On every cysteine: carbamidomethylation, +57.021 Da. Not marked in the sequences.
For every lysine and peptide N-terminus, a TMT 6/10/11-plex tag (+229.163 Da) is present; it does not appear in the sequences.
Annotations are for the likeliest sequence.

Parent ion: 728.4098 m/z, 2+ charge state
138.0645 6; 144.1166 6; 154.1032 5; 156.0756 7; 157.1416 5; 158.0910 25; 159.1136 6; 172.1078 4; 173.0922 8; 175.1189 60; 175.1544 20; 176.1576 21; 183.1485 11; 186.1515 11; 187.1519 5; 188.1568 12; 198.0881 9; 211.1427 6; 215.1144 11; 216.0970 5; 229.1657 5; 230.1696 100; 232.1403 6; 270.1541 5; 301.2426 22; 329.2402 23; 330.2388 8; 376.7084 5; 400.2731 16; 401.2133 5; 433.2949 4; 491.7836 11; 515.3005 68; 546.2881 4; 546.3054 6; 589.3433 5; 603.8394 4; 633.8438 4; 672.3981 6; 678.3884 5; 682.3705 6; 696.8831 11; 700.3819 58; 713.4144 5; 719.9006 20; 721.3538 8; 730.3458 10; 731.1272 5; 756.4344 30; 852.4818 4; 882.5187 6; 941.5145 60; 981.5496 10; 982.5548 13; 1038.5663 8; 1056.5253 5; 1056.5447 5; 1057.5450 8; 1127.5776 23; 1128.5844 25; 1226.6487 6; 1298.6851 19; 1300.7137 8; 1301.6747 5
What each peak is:
175.1189 → y1 +R
232.1403 → y2 +G
546.3054 → y6
756.4344 → y8 +PL
941.5145 → y10 +GQ
1056.5447 → y11 +D
1127.5776 → y12 +A
329.2402 → b1 +V
400.2731 → b2 +A
515.3005 → b3 +D
700.3819 → b5 +GQ
981.5496 → b8 +PLA
1038.5663 → b9 +G
158.0910 → y1-NH3
215.1144 → y2-NH3
401.2133 → y4-NH3
682.3705 → b5-H2O
301.2426 → a1
719.9006 → precursor-NH3^2
183.1485 → PL-CO internal
198.0881 → AGS-H2O internal
211.1427 → PL internal
216.0970 → AGS internal
230.1696 → cleaved tag
1128.5844 → y12 isotope
Peptide: VADGQPLAGSVGR
Assignment confidence: 99%
Modified residues: only the fixed ones
Elemental formula: C59[13C]4H107N18[15N]O20
Monoisotopic mass: 1454.8044 Da
Mass error: +0.4 ppm
Bond coverage: 9 of 12
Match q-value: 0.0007
Observed mass: 1454.805 Da
Order not shown by the fragments: G4-Q5, P6-L7, S10-V11

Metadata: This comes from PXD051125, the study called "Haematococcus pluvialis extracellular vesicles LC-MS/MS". Experimental condition: organism: Haematococcus pluvialis; material: extracellular vesicles from culture medium; treatment: high light (350 µmol/m2/s) and sodium acetate (45 mM) stress; extract: exosome protein extraction kit, tryptic peptides; method: TMT labelling, HPLC fractionation, LC-MS/MS. Proteins were proteolysed with trypsin.